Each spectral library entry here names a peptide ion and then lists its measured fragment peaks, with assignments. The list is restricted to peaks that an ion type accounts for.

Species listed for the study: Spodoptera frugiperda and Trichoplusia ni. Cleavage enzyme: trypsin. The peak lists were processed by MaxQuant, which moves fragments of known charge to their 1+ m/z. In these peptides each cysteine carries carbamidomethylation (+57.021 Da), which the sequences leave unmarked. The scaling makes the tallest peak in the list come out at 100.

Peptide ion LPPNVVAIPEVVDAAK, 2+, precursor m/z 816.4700
129.102 100 y1-H2O
130.086 58 y1-NH3
147.113 98 y1
183.149 82 a2
200.139 14 y2-H2O
201.124 37 y2-NH3
211.144 53 b2
218.151 13 y2
404.216 24 y4
503.283 15 y5
691.419 25 b7
828.445 99 y8
941.533 13 y9
1012.568 37 y10
1111.640 31 y11
1518.857 74 y15
Match probability: 99%

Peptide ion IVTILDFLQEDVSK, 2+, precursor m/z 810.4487
120.081 44 F immonium
129.102 18 y1-H2O
130.086 11 y1-NH3
147.113 21 y1
183.113 7 int(VT-H2O)
185.165 100 a2
187.108 2 int(VS)
187.144 69 int(TI-CO)
197.129 7 int(TI-H2O)
199.181 9 int(IL-CO)
201.123 20 int(VT)
213.160 75 b2
215.139 40 int(TI)
216.137 5 y2-H2O
227.175 8 int(IL)
229.118 6 int(LD)
234.145 26 y2
235.108 5 int(DF-CO)
242.151 9 int(LQ)
245.077 4 int(ED)
258.108 7 int(QE)
263.103 14 int(DF)
296.197 83 b3-H2O
310.211 3 int(TIL-H2O)
314.207 63 b3
328.223 9 int(TIL)
333.213 14 y3
342.202 5 int(ILD)
355.125 4 int(QED-H2O)
371.191 2 int(LQE)
373.135 15 int(QED)
376.187 19 int(LDF)
389.217 4 int(FLQ)
399.295 8 a4
409.281 23 b4-H2O
427.291 7 b4
443.253 6 int(TILD)
448.241 17 y4
472.206 5 int(QEDV)
486.219 7 int(LQED)
489.269 7 int(ILDF)
504.247 5 int(DFLQ)
559.276 2 y5-H2O
577.283 24 y5
687.330 8 y6-H2O
688.316 13 y6-NH3
705.340 21 y6
818.427 17 y7
965.494 28 y8
1080.518 43 y9
1176.587 2 y10-NH3
1193.605 46 y10
1306.689 10 y11
1407.739 23 y12
Match probability: 99%